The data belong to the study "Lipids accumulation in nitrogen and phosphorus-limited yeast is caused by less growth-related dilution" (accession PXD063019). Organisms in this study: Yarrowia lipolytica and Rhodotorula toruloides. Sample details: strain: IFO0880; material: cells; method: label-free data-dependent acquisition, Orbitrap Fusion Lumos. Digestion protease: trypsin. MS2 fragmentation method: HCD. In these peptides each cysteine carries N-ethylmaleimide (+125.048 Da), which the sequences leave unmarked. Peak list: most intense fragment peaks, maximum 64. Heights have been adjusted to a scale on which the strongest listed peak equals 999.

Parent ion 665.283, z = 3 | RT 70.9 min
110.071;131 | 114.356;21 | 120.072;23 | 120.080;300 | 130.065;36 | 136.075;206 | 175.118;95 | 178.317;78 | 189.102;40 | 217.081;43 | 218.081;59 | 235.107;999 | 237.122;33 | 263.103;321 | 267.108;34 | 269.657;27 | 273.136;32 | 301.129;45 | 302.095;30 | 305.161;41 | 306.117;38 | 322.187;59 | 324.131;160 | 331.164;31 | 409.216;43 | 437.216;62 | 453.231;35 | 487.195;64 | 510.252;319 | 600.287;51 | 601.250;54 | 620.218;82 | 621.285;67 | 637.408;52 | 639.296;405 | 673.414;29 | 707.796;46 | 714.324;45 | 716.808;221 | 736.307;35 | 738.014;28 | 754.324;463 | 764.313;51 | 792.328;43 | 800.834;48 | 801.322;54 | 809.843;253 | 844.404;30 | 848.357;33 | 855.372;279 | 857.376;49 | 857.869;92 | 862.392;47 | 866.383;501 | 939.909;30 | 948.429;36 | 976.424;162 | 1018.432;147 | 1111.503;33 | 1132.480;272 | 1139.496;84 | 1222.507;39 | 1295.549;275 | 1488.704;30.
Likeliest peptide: N(+0.98)FLGEHYNYTDEGMFR (99%)
PTMs: deamidation on N1; Elemental formula: C89H120N22O29S; Share of listed intensity explained: 86%; From protein: BY PROTMAP: gi|472580437|gb|EMS18237.1| delta-12 fatty acid desaturase [Rhodosporidium toruloides NP11] gi|647395144|emb|CDR36347.1| RHTO0S02e00760g1_1 [Rhodosporidium toruloides] (FGENESH: predicted gene_1.422, A0A0K3CBP2); Species: Rhodotorula toruloides; Neutral mass: 1992.827 Da
Matched peaks: imm H (110.071), imm F (120.080), imm Y (136.075), y(1) (175.118), a(2) (235.107), b(2) (263.103), EH internal (267.108), HY-CO internal (273.136), HY internal (301.129), y(2)-NH3 (305.161), y(2) (322.187), GEH internal (324.131), LGEH internal (437.216), y(3) (453.231), GEHY internal (487.195), y(4) (510.252), y(5)-H2O (621.285), y(5) (639.296), y(11)-H2O++ (707.796), y(11)++ (716.808), y(6)-H2O (736.307), y(6) (754.324), y(13)-H2O++ (800.834), y(13)-NH3++ (801.322), y(13)++ (809.843), y(7) (855.372), y(14)-H2O++ (857.376), y(14)-NH3++ (857.869), b(7) (862.392), y(14)++ (866.383), y(15)++ (939.909), a(8) (948.429), b(8) (976.424), y(8) (1018.432), y(9) (1132.480), b(9) (1139.496), b(10)-H2O (1222.507), y(10) (1295.549)